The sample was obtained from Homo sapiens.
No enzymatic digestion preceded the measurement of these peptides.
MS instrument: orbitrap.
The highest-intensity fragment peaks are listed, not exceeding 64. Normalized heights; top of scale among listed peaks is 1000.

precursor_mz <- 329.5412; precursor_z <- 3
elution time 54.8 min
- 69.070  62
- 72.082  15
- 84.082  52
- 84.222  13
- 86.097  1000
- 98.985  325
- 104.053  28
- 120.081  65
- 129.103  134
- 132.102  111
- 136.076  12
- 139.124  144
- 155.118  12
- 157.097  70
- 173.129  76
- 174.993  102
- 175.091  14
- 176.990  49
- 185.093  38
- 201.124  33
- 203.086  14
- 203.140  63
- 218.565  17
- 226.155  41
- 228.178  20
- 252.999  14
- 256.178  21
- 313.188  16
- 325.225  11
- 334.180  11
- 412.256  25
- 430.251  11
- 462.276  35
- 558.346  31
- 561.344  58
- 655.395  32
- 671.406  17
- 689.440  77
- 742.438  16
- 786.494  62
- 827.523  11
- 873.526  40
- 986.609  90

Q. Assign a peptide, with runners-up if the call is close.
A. {"ISPKVKMAL": 0.99}

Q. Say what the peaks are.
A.
y1+: 132.102
y2+: 203.140
y3+: 334.180
y4+: 462.276
y5+: 561.344
y6+: 689.440
y7+: 786.494
y8+: 873.526
b2+: 201.124
a2+: 173.129
parent+: 986.609
int(SP-CO): 157.097
int(MA-CO): 175.091
int(SP): 185.093
int(MA): 203.086
int(PK): 226.155
int(SPK): 313.188
int(PKV): 325.225
int(SPKV): 412.256
int(VKMA): 430.251
int(PKVKMA): 655.395
immonium V: 72.082
immonium K-NH3: 84.082
immonium L/I: 86.097
immonium M: 104.053

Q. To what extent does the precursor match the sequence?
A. m/z calculated: 329.5404. Resulting error: +2.4 ppm.

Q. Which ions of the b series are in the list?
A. b2.

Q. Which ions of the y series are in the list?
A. y1, y2, y3, y4, y5, y6, y7 and y8.

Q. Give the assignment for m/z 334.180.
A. m/z 334.180 = y3+; the last 3 residues (MAL), charge 1+.